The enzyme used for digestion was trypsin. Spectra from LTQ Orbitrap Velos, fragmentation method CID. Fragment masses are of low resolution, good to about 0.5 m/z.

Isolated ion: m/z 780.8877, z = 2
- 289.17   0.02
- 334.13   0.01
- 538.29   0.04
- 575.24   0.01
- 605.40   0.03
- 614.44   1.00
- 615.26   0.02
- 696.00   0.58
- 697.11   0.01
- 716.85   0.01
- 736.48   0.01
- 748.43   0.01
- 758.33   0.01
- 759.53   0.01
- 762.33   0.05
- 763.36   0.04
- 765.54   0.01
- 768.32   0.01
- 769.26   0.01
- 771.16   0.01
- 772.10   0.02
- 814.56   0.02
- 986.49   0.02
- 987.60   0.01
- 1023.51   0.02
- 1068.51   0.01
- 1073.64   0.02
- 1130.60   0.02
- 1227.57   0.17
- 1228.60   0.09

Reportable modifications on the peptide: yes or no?
No, nothing to report.

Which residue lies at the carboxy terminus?
R = arginine.

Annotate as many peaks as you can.
y4 538.29
y8 986.49
y10 +GS 1130.60
y11 +P 1227.57
y11++ 614.44
y12++ +Y 696.00
b3 +AVY 334.13
b6 +PGS 575.24
b10 1023.51
y11-H2O++ 605.40
precursor-H2O++ 772.10
y8 13C 987.60
y11 13C 1228.60

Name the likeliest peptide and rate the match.
AVYPGSGDYIYVTR (prob. 0.99)

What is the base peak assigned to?
What appears at m/z 614.44 is y11++, namely the last 11 residues (PGSGDYIYVTR), charge 2+.

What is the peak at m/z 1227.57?
Ion y11 is the peak at m/z 1227.57: the last 11 residues (PGSGDYIYVTR), charge 1+.

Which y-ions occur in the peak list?
y4, y8, y10, y11 and y12.